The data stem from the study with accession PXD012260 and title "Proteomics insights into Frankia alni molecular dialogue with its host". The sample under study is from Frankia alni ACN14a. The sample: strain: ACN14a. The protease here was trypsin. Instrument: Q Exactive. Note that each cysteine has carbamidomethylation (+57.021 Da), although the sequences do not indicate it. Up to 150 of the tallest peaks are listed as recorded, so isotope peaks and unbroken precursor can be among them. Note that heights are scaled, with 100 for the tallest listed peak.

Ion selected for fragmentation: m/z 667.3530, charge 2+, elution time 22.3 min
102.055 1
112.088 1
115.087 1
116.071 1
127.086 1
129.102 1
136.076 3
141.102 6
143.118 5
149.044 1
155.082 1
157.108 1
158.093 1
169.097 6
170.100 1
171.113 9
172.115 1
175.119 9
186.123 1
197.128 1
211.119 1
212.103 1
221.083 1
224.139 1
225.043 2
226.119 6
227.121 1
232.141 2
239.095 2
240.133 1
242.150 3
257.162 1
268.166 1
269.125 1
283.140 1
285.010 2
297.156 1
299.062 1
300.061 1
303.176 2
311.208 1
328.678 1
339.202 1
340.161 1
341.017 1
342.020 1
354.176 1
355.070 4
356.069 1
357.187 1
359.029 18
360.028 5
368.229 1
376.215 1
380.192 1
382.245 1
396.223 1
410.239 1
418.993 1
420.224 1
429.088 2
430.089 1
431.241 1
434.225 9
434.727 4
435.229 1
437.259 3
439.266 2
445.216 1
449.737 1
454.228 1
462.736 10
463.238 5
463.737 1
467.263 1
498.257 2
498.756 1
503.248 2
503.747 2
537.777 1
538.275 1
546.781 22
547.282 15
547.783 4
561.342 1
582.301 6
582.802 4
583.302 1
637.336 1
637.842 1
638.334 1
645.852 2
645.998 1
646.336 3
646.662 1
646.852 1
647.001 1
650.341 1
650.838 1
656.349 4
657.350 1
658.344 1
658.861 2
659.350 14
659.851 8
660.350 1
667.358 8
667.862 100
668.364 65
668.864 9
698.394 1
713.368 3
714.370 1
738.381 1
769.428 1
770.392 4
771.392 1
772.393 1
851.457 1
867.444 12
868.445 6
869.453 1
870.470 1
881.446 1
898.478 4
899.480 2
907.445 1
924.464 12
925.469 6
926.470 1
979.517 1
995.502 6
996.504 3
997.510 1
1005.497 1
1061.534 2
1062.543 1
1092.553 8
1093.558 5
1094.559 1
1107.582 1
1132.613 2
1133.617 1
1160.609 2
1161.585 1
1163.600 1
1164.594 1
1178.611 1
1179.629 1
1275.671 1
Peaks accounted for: 546.781 is y12^2, 547.282 is y12^2 M+1, 867.444 is y9, 924.464 is y10, 462.736 is y10^2, 171.113 is b2, 434.225 is y9^2, 175.119 is y1, 1092.553 is y12, 995.502 is y11, 169.097 is internal AP, 582.301 is y13^2, 226.119 is internal PQ, 868.445 is y9 M+1, 925.469 is y10 M+1, 141.102 is internal AP-CO, 1093.558 is y12 M+1, 463.238 is y10^2 M+1, 143.118 is a2, 434.727 is y9^2 M+1, 582.802 is y13^2 M+1, 547.783 is y12^2 M+2, 656.349 is y6, 770.392 is y8, 713.368 is y7, 996.504 is y11 M+1, 242.150 is b3, 232.141 is y2, 439.266 is a6, 303.176 is y3, 498.257 is y11^2, 926.470 is y10 M+2, 1094.559 is y12 M+2, 869.453 is y9 M+2, 297.156 is internal APAG, 583.302 is y13^2 M+2, 771.392 is y8 M+1, 112.088 is imm. R-NH3, 657.350 is y6 M+1, 240.133 is internal APA, 467.263 is b6, 714.370 is y7 M+1, 158.093 is y1-NH3, 157.108 is y1-H2O, 431.241 is y4, 283.140 is internal GPQ, 463.737 is y10^2 M+2, 155.082 is internal GP, 435.229 is y9^2 M+2, 997.510 is y11 M+2, 339.202 is b4, 127.086 is internal GP-CO, 224.139 is b3-H2O, 1163.600 is y13, 498.756 is y11^2 M+1, 380.192 is internal PAGPG, 382.245 is a5, 212.103 is internal GPG, 269.125 is internal GPGG, 172.115 is b2 M+1, 354.176 is internal PQQ, 772.393 is y8 M+2, 1164.594 is y13 M+1, 311.208 is a4, 340.161 is internal GGPQ, 170.100 is internal AP M+1, 357.187 is y7^2, 410.239 is b5, 227.121 is internal PQ M+1, 658.344 is p-H2O^2, 454.228 is y10-NH3^2, 907.445 is y10-NH3
Candidate peptides:
1. GIAPAGPGGPQQAGR | 99%
PTMs: none; Monoisotopic mass: 1332.6898 Da; Precursor error: +1.2 ppm; Explained intensity: 44%; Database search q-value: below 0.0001; Species: Frankia alni; Measured neutral mass: 1332.691 Da; Residues the ladder does not order: G1-I2, P10-Q11
Likely co-fragmented peptide: RAQQLTAEYVR (2+), giving 698.394 is b6, 738.381 is y6, 769.428 is b7, 851.457 is y7, 898.478 is b8, 979.517 is y8, 1061.534 is b9, 1107.582 is y9, 1160.609 is b10, 1178.611 is y10